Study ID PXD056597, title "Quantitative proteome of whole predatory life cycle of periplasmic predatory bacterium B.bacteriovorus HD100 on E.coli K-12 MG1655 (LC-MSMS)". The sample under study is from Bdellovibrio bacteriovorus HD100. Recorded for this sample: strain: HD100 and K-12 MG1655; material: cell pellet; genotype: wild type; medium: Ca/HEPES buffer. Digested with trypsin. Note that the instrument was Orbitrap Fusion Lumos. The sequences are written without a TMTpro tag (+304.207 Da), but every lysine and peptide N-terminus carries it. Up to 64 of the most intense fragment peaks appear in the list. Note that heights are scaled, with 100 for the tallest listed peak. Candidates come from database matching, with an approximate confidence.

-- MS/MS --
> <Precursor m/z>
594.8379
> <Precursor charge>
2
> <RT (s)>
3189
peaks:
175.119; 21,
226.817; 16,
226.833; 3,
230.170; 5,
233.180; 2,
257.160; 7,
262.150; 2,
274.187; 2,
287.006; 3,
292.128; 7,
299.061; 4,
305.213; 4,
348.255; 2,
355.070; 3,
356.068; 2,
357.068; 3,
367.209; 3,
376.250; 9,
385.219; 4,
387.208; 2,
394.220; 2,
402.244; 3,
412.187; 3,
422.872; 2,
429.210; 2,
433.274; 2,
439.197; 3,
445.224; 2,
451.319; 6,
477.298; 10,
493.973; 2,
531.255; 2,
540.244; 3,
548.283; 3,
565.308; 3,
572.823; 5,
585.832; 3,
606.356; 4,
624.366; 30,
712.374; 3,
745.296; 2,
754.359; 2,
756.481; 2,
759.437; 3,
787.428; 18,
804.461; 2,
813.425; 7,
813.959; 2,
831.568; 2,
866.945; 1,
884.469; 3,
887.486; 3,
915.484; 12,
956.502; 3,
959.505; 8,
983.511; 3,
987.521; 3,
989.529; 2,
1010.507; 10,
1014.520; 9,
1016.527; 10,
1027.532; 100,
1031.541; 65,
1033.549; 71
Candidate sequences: {"ATFYQVR": "near certain"}
Mass error: -0.9 ppm
Bonds covered: 6 of 6
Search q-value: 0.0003
Taxon: Bdellovibrio bacteriovorus
Order taken from the database: none
Peak identities:
175.12 → y(1)
257.16 → y(2)-NH3
274.19 → y(2)
305.21 → tag ion
348.26 → a(1)
376.25 → b(1)
385.22 → y(3)-NH3
402.24 → y(3)
412.19 → int. TFY
439.20 → int. FYQ
477.30 → b(2)
540.24 → int. TFYQ
548.28 → y(4)-NH3
565.31 → y(4)
585.83 → p-H2O 2+
606.36 → b(3)-H2O
624.37 → b(3)
712.37 → y(5)
759.44 → a(4)
787.43 → b(4)
813.43 → y(6)
887.49 → a(5)
915.48 → b(5)